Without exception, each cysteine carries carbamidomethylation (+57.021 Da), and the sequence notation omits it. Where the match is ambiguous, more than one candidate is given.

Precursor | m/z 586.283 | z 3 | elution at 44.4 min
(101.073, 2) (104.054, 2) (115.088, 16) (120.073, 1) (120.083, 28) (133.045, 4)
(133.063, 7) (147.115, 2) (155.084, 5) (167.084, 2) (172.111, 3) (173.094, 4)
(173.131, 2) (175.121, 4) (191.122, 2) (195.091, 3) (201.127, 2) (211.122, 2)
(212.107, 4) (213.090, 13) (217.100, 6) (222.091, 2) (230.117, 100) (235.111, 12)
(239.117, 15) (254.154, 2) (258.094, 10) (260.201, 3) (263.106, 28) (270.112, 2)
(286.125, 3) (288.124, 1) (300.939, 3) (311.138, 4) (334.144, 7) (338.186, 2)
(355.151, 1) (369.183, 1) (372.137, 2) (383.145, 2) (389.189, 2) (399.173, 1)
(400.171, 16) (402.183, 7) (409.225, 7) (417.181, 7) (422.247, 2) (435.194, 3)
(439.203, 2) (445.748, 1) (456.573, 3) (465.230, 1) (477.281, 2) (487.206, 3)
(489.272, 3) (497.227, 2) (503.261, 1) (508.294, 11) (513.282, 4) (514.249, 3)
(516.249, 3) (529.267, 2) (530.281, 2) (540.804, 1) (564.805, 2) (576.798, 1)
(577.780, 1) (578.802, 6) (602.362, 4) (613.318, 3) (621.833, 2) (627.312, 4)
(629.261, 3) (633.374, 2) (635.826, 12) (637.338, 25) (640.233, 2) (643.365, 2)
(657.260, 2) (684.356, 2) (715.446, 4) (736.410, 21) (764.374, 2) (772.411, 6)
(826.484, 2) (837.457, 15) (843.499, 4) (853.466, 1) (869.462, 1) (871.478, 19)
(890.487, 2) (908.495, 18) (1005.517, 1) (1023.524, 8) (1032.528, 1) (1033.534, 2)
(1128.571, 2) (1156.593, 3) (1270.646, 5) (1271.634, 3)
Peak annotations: 133.063 [y1 +N] | 230.117 [y2 +P] | 487.206 [y4 +PC] | 239.117 [b2 +TH] | 402.183 [b3 +Y] | 530.281 [b4 +K] | 643.365 [b5 +L] | 772.411 [b6 +E] | 871.478 [b7 +V] | 513.282 [b9++ +PG] | 1156.593 [b10 +M] | 578.802 [b10++] | 1270.646 [b11 +N] | 635.826 [b11++] | 684.356 [b12++ +P] | 764.374 [b13++ +C] | 212.107 [y2-H2O] | 213.090 [y2-NH3] | 372.137 [y3-H2O] | 853.466 [b7-H2O] | 627.312 [b11-NH3++] | 211.122 [a2] | 254.154 [internal VPG] | 286.125 [internal PGM] | 355.151 [internal PCP] | 400.171 [internal PGMN] | 497.227 [internal PGMNP] | 657.260 [internal PGMNPC] | 104.054 [imm(M)] | 133.045 [imm(C(cam))]
What it could be:
- THYKLEVPGMNPCPN 0.99
Modified residues: only the fixed ones
Chemical formula: C76H117N21O23S2
Explained intensity: 42%
Cleavages seen: 12 of 14
Measured neutral mass: 1755.827 Da
Specificity: one end was not made by the enzyme
Stretches of unproven order: T1-H2, P8-G9

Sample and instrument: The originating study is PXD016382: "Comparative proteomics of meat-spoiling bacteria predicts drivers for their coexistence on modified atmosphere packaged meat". Sample conditions: material: bacterial cells; medium: meat simulation medium; time: exponential growth phase. Enzymatic digestion was performed using trypsin. MS/MS on Q Exactive HF-X, fragmentation by HCD.